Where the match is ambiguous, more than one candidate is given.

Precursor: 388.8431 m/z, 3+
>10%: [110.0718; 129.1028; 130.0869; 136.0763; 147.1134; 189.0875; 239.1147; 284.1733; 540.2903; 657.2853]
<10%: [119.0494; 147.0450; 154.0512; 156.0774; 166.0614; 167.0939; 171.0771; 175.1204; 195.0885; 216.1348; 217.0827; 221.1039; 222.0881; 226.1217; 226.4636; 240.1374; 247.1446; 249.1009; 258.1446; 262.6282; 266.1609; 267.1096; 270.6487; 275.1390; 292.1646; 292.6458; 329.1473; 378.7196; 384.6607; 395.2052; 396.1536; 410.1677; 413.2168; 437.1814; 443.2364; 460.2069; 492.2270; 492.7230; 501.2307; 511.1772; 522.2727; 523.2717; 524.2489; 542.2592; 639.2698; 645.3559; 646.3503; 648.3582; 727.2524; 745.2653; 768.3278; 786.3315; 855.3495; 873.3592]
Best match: YKSEDEEHK
How sure: near certain, 99%
Chemical formula: C49H73N13O20 | Monoisotopic mass: 1163.5095 Da | Precursor mass error: -1.7 ppm | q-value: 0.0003 | Residues the ladder does not order: none
Fragment ions: 110.0718: H immonium; 129.1028: y1-H2O; 130.0869: y1-NH3; 136.0763: Y immonium; 147.1134: y1; 189.0875: int(SE-CO); 216.1348: int(KS); 217.0827: int(SE); 239.1147: int(EH-CO); 249.1009: int(EH-H2O); 262.6282: y4-H2O²⁺; 266.1609: y2-H2O; 267.1096: int(EH); 275.1390: b2-NH3; 284.1733: y2; 292.1646: b2; 329.1473: y5²⁺; 384.6607: y6-H2O²⁺; 395.2052: y3-H2O; 396.1536: int(EEH); 413.2168: y3; 437.1814: y7²⁺; 460.2069: int(KSED); 492.2270: y8-H2O²⁺; 492.7230: y8-NH3²⁺; 501.2307: y8²⁺; 511.1772: int(DEEH); 524.2489: y4-H2O; 542.2592: y4; 639.2698: y5-H2O; 657.2853: y5; 768.3278: y6-H2O; 786.3315: y6; 855.3495: y7-H2O; 873.3592: y7

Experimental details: Protease used: trypsin. Precursor fragmentation: HCD.